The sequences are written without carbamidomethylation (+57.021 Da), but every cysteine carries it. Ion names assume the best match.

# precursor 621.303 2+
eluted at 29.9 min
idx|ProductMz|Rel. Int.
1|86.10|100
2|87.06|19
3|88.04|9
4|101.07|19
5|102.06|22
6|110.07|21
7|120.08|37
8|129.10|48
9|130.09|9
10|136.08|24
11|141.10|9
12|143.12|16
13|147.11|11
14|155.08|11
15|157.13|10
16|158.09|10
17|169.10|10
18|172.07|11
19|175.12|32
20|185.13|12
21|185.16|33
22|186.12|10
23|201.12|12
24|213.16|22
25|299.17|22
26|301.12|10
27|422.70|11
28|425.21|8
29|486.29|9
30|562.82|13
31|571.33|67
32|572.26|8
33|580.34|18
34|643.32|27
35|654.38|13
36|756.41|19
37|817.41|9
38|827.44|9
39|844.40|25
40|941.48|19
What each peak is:
m/z 175.12: y1
m/z 425.21: y3
m/z 643.32: y5
m/z 756.41: y6
m/z 827.44: y7
m/z 941.48: y8
m/z 172.07: b2
m/z 301.12: b3
m/z 158.09: y1-NH3
m/z 87.06: a1
m/z 157.13: internal-AL-CO
m/z 185.13: internal-AL
m/z 299.17: internal-NAL
m/z 86.10: immonium L/I
m/z 102.06: immonium E
m/z 120.08: immonium F
m/z 136.08: immonium Y
Possible sequences:
- NGENALAFYSR (prob. 0.99)
Mods: none
Formula: C54H80N16O18
Theoretical neutral mass: 1240.5836 Da
Share of listed intensity explained: 49%
Bonds covered: 7 of 10
Precursor neutral mass: 1240.591 Da
Order not shown by the fragments: N1-G2, A7-F8, Y9-S10

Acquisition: enzyme=trypsin. Spectra were recorded on Q Exactive HF using HCD fragmentation.